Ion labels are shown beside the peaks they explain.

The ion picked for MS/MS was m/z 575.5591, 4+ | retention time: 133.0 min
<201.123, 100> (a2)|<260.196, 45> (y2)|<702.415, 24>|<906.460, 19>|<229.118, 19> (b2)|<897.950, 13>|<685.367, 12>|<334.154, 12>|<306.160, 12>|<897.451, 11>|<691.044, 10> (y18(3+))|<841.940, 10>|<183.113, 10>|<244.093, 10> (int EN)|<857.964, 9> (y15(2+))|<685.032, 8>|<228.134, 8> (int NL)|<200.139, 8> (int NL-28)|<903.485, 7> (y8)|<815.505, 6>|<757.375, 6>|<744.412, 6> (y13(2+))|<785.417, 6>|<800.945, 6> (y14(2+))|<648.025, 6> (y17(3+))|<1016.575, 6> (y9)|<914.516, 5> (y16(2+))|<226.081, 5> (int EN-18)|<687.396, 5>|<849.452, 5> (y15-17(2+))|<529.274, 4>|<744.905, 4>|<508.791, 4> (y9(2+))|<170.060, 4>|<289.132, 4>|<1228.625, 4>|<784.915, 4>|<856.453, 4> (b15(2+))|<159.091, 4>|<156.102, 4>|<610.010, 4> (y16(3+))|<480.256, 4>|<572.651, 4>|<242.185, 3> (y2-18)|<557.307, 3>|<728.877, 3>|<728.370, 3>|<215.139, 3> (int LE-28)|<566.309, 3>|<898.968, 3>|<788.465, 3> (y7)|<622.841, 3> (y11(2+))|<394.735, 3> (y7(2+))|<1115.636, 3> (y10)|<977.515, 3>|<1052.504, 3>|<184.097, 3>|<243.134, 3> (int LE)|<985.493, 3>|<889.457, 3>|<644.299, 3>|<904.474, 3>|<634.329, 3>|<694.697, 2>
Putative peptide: DLENLNLDKEVLDSIRGDIK (very strong)
Error: +0.3 ppm
Intensity explained: 55%
Bond coverage: 13 of 19
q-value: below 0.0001
Source protein: Uncharacterized protein (aq_199, O66578)
Precursor neutral mass: 2298.207 Da

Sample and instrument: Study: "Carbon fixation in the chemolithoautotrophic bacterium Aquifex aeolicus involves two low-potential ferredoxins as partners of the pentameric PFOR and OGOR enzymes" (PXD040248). This sample is of Aquifex aeolicus origin. The sample: strain: VF5; material: cells; medium: SME mineral medium with H2/CO2 and thiosulfate; time: late exponential phase; extract: soluble fraction. Proteins were proteolysed with trypsin. Fragmentation: HCD; instrument: Q Exactive.